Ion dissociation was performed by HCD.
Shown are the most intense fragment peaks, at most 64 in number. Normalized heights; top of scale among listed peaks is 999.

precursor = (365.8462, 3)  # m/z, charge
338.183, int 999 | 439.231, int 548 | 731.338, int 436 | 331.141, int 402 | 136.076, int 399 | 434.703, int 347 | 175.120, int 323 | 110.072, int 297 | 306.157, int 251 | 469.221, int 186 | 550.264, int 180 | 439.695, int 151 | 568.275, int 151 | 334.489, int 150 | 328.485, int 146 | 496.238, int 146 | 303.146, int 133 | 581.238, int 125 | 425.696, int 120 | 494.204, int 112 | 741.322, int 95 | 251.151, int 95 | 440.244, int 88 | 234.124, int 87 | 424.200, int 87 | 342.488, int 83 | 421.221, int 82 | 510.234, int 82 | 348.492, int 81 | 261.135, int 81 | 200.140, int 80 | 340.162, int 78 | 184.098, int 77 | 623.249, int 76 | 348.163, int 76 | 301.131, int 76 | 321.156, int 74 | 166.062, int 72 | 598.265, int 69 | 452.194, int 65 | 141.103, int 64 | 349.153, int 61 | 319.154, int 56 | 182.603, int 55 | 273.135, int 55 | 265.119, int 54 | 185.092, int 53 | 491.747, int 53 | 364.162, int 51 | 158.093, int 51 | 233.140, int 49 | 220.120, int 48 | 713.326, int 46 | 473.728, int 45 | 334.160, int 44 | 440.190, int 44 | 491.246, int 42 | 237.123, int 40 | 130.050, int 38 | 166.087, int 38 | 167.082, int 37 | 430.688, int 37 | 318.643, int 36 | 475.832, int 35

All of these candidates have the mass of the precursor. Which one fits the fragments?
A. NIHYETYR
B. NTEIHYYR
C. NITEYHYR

The answer is NIHYETYR, option A. b and y ions matched: 8 for A, 3 for B and 4 for C.

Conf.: 99%
Annotation: y(1) 175.12; y(2) 338.18; y(3) 439.23; y(3)++ 220.12; y(4) 568.28; y(5) 731.34; y(6)++ 434.70; y(7)++ 491.25; y(1)-NH3 158.09; y(2)-NH3 321.16; y(3)-H2O 421.22; y(4)-H2O 550.26; y(5)-H2O 713.33; y(6)-H2O++ 425.70; b(6)-NH3 741.32; a(2) 200.14; internal TY-CO 237.12; internal IH 251.15; internal TY 265.12; internal HY-CO 273.14; internal HY 301.13; immonium H 110.07; immonium Y 136.08